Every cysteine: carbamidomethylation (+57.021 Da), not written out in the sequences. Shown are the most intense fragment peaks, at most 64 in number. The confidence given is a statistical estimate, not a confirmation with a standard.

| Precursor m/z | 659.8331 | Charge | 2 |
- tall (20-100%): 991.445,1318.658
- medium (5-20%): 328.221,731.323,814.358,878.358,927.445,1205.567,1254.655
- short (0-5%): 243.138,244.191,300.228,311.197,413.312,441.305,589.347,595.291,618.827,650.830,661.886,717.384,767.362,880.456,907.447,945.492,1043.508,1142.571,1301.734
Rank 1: LK(hib)IM(ox)EYYEK
Conf.: strong, 90%
Mods: hydroxyisobutyrylation on K2 and oxidation on M4; Mass error: -0.8 ppm; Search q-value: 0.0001; Source protein: V-type proton ATPase subunit E 1 (Atp6v1e1, P50518); Position in protein: 51-59; Organism: Mus musculus; Precursor neutral mass: 1317.652 Da
Peak assignments:
300.228,a2
311.197,b2-17
328.221,b2
413.312,a3
441.305,b3
650.830,parent-18^2
717.384,b5
731.323,y5
814.358,y6-64
878.358,y6
880.456,b6
927.445,y7-64
991.445,y7
1043.508,b7
1205.567,y8
1318.658,parent

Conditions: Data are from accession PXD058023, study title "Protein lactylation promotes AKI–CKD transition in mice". Organism(s): Mus musculus. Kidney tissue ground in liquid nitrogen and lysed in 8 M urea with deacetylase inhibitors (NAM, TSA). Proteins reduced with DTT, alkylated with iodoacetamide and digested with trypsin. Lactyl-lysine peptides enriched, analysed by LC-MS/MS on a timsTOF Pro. Protease: trypsin. Run on timsTOF Pro. Processing: isotope clusters collapsed and converted to charge 1; other peaks left as measured.